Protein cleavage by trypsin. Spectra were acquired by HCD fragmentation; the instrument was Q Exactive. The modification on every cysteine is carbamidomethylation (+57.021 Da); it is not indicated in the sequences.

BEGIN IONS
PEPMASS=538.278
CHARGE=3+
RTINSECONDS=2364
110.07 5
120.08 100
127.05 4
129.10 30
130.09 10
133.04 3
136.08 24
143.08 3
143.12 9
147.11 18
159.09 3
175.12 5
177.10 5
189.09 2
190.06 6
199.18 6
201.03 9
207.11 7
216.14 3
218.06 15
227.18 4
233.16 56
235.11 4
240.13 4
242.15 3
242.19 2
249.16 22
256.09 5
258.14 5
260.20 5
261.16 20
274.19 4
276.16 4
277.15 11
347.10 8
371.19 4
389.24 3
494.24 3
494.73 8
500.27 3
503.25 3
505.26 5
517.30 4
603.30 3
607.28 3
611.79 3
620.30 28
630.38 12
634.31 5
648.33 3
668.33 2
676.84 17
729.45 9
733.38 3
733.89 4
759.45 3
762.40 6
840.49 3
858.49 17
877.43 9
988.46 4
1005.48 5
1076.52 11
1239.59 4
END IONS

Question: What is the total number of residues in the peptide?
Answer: Length: 13 residues.

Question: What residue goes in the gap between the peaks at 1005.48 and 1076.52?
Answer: The gap is 71.04, which matches alanine (A), residue mass 71.04.

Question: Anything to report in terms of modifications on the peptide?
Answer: No modifications to list.

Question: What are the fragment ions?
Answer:
120.08  immonium F
129.10  y1-H2O
130.09  y1-NH3
136.08  immonium Y
147.11  y1
199.18  internal-LI-CO
207.11  internal-YA-CO
227.18  internal-LI
233.16  a2
235.11  internal-YA
249.16  internal-IY-CO
258.14  y2-H2O
261.16  b2
276.16  y2
277.15  internal-IY
494.24  y8-H2O 2+
494.73  y8-NH3 2+
503.25  y8 2+
505.26  y4
611.79  y10-NH3 2+
620.30  y10 2+
634.31  y5
668.33  y11-NH3 2+
676.84  y11 2+
733.38  y12 2+
733.89  y12 2+ iso1
762.40  y6
877.43  y7
988.46  y8-NH3
1005.48  y8
1076.52  y9
1239.59  y10

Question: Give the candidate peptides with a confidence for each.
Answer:
1. FLIYAQDKETQEK, very high, 99%

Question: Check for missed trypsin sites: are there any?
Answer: 1 (after K8).